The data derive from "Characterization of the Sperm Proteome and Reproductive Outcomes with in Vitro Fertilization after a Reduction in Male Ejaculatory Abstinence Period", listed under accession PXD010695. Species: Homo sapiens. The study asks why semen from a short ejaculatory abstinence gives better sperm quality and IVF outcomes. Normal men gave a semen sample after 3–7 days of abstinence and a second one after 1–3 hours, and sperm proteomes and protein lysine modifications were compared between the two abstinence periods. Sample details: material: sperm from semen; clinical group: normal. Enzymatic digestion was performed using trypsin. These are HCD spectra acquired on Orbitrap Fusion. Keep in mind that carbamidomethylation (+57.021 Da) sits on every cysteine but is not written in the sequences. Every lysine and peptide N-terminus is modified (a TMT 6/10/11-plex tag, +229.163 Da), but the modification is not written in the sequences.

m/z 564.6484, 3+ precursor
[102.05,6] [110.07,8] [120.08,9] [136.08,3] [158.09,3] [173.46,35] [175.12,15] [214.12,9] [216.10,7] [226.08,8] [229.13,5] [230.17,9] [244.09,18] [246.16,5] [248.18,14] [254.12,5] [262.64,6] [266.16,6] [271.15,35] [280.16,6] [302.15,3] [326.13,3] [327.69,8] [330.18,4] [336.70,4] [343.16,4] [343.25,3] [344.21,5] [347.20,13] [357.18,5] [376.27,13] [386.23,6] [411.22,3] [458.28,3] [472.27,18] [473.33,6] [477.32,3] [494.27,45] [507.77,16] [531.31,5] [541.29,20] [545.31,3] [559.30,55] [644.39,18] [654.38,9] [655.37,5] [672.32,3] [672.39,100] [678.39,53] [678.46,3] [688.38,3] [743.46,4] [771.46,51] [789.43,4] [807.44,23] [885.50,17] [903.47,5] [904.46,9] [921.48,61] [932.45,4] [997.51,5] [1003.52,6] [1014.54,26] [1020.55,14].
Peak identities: b4 672.39, y8 921.48, b3 559.30, y6 678.39, b5 771.46, y4 494.27, b7 1014.54, y7 807.44, b3-18 541.29, b2 472.27, int NE 244.09, a4 644.39, b6 885.50, y1 175.12, y9 1020.55, y3 347.20, tag ion 230.17, imm. F 120.08, y8-17 904.46, b4-18 654.38, int VN 214.12, int NE-18 226.08, int QS 216.10, y9-17 1003.52, imm. E 102.05, y2 246.16, b1 344.21, y2-17 229.13, y8-18 903.47, int NEL 357.18, a3 531.31, b7-17 997.51, y3-17 330.18, int VNE 343.16, a5 743.46, y7-18 789.43, y1-17 158.09
Interpretation: NQSLVNELAFTAR (almost certain)
Modified residues: only the fixed ones | Elemental formula: C71[13C]4H123N20[15N]O23 | Precursor mass error: +1.7 ppm | Share of listed intensity explained: 76% | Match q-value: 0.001 | From protein: Delta(3,5)-Delta(2,4)-dienoyl-CoA isomerase, mitochondrial (ECH1, Q13011) | Residues: 218-230 | Taxon: Homo sapiens | Specificity: one end was not made by the enzyme